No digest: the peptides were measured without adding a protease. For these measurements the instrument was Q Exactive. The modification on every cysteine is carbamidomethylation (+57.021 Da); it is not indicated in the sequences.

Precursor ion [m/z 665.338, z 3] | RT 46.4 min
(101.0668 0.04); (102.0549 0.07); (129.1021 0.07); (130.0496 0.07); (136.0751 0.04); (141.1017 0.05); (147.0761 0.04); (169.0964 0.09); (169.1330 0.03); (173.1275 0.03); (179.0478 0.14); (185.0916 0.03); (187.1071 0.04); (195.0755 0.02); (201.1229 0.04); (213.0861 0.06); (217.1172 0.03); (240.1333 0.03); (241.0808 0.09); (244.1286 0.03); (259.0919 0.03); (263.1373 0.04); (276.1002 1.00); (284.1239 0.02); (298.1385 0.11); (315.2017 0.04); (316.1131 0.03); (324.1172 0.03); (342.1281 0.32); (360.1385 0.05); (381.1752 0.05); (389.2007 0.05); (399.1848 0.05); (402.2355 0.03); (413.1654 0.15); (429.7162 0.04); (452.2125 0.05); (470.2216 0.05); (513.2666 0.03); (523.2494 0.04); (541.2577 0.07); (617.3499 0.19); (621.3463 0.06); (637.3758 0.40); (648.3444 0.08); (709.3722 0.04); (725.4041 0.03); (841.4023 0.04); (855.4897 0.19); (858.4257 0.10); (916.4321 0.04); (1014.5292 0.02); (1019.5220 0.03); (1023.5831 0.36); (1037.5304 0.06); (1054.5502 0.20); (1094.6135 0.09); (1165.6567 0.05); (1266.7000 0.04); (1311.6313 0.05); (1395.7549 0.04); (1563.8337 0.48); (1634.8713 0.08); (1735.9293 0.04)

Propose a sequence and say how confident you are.
[Acetyl]-SETAPAETAAPAPVEKSPAK 90%

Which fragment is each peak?
101.0668: y(2)-NH3++, 102.0549: a(1), 129.1021: y(1)-H2O, 130.0496: b(1), 201.1229: y(2)-NH3, 240.1333: int(APA), 241.0808: b(2)-H2O, 244.1286: int(TAA), 259.0919: b(2), 298.1385: int(PAE), 315.2017: y(3), 342.1281: b(3)-H2O, 360.1385: b(3), 399.1848: int(ETAP), 402.2355: y(4), 413.1654: b(4)-H2O, 470.2216: int(PAETA), 541.2577: int(PAETAA), 855.4897: y(8), 1023.5831: y(10), 1094.6135: y(11), 1165.6567: y(12), 1266.7000: y(13), 1395.7549: y(14), 1563.8337: y(16), 1634.8713: y(17), 1735.9293: y(18)

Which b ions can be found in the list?
b1, b2 and b3.

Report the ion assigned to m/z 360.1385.
m/z 360.1385 is labelled b(3), which refers to the first 3 residues (SET), charge 1+.

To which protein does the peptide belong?
Histone H1.5 (H1-5, P43276), residues 2 to 21; it is shared, with other genes numbering 1.